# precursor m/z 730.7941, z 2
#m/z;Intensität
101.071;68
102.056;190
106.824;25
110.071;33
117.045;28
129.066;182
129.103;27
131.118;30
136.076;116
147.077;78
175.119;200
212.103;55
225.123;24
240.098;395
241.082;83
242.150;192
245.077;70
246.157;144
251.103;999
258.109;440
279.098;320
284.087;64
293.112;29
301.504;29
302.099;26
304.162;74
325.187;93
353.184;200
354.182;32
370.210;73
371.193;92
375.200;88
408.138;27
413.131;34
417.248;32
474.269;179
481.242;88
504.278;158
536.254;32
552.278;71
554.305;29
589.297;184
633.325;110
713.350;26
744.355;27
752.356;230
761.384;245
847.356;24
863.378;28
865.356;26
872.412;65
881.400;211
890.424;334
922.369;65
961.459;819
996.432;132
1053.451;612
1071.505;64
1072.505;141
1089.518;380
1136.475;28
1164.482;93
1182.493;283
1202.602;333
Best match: DYEGDEYDVEAR
Probability: 99%
Other contenders: none
Elemental formula: C61H85N15O27; Mass error: -0.2 ppm; Matched intensity: 44%; Bond coverage: 10 of 11; Precursor neutral mass: 1459.574 Da; Termini: one end was not made by the enzyme
Ion assignments:
251.103 a2+
1053.451 y9+
279.098 b2+
1182.493 y10+
752.356 y6+
881.400 y7+
175.119 y1+
102.056 imm. E
589.297 y5+
474.269 y4+
246.157 y2+
996.432 y8+
136.076 imm. Y
1164.482 y10-H2O+
375.200 y3+
245.077 internal-DE
284.087 internal-EGD-H2O
293.112 internal-YE
408.138 b3+
302.099 internal-EGD

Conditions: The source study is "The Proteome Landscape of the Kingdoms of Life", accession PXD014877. The sample: organism: Gallus gallus; fraction: high-pH fraction 7. The proteins underwent trypsin digestion. Mass spectrometer: Q Exactive. Fragmentation method: HCD.